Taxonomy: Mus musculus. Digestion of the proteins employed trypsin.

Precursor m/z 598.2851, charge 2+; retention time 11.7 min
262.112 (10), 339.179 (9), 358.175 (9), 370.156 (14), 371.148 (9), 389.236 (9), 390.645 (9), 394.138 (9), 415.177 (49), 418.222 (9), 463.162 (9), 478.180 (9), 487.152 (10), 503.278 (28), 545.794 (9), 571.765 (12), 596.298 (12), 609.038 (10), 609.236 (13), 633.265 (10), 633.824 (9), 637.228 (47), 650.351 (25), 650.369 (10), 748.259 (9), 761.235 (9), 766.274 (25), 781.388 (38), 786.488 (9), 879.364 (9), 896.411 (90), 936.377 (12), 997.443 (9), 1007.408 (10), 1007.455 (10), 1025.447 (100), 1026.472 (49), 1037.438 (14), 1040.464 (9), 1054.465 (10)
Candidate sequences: {"(+57.02)-IEDMFNEIK": "strong, 90%"}
PTMs: carbamidomethylation on the N-terminus
Chemical formula: C52H82N12O18S
Mass error: -2.9 ppm
Measured neutral mass: 1194.556 Da
Peak assignments:
  389.236 y3+
  503.278 y4+
  650.351 y5+
  781.388 y6+
  896.411 y7+
  1025.447 y8+
  415.177 b3+
  936.377 b7+
  1007.455 y8-H2O+
  394.138 int(DMF)